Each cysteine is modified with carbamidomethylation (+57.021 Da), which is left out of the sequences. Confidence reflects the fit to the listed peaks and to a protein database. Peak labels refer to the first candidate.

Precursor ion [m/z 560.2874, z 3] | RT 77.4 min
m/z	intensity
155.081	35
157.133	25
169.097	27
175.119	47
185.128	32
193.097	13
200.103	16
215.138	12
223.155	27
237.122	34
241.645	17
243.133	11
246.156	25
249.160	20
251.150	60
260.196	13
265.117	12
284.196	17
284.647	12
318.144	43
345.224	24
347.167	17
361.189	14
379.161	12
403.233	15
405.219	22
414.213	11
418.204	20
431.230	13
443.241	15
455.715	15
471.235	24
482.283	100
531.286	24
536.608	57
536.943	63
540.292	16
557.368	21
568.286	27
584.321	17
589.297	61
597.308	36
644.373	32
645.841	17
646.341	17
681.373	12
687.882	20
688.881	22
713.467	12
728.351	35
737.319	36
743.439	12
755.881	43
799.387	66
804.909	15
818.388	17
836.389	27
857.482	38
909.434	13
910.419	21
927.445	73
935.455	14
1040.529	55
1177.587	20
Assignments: {"175.119": "y1 +R", "246.156": "y2 +A", "345.224": "y3 +V", "482.283": "y4 +H", "241.645": "y4^2+", "597.308": "y5 +D", "728.351": "y6 +M", "799.387": "y7 +A", "927.445": "y8 +Q", "1040.529": "y9 +L", "1177.587": "y10 +H", "589.297": "y10^2+", "645.841": "y11^2+ +L", "755.881": "y13^2+ +GY", "536.608": "y14^3+ +P", "169.097": "b2 +AP", "909.434": "y8-H2O", "910.419": "y8-NH3", "455.715": "y8-NH3^2+", "318.144": "internal PGY", "414.213": "internal YLH", "431.230": "internal PGYL", "471.235": "internal GYLH", "568.286": "internal PGYLH", "681.373": "internal PGYLHL", "536.943": "y14^3+ iso1", "646.341": "y11^2+ iso1"}
Proposed sequence: APGYLHLQAMDHVAR - almost certain
Elemental formula: C74H115N23O20S; Mass error: -0.3 ppm; Cleavages seen: 13 of 14; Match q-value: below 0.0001; Protein's organism: Ruegeria pomeroyi; Residues whose order the peaks leave open: G3-Y4
Probable co-eluting peptide: AIVVGAFDGDR (2+), giving b2 185.128, b3 284.196, y3 347.167, y7 737.319, y8 836.389, y9 935.455

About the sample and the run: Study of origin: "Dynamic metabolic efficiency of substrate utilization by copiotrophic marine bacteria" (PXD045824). The study covers Alteromonas macleodii and Ruegeria pomeroyi DSS-3. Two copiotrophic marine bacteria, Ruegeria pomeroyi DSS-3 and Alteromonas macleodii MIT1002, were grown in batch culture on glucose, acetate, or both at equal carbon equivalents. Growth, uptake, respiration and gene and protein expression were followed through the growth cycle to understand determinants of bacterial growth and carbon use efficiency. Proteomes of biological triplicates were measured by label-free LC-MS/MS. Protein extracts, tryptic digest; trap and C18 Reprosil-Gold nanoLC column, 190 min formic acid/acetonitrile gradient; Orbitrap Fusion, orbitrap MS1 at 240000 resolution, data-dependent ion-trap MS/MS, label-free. Conditions of this sample: strain: DSS-3; material: cells; medium: acetate. The proteins were cleaved with trypsin. Acquisition was done on Orbitrap Fusion.